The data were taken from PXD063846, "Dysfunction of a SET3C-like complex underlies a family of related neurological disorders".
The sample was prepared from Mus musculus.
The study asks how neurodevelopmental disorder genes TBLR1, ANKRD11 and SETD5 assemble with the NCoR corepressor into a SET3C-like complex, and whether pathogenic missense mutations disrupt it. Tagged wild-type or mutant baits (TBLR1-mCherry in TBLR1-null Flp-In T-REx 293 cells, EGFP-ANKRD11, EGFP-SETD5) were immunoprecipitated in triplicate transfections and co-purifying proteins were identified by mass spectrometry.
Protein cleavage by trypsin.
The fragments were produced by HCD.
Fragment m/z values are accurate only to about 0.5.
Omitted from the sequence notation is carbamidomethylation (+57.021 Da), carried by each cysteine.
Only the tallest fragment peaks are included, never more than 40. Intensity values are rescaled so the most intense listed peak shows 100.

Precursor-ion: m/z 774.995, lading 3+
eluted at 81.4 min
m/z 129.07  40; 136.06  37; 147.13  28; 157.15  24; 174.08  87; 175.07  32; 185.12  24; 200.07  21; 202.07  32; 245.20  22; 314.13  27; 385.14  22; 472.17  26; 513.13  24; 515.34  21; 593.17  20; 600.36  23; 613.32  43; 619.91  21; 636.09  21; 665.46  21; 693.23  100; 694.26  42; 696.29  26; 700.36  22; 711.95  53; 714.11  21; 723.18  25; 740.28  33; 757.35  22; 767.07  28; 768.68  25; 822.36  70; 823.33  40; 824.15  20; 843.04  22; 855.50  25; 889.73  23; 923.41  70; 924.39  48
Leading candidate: KLLS[+79.9663]ASEEDESMGGEEKEM[+15.9949]K
How sure: 20%
Next best: KLLSAS[+79.9663]EEDESMGGEEKEM[+15.9949]K, 15%
The doubt is over which residue is modified.
Observed mass: 2321.963 Da
Fragment assignments (first sequence): y1-H2O 129.07 | y1 147.13 | b5 593.17 | y11^2+ 636.09 | y12^2+ 693.23 | y14^2+ or b15^2+ 822.36 | y8 923.41 | y8 isotope 924.39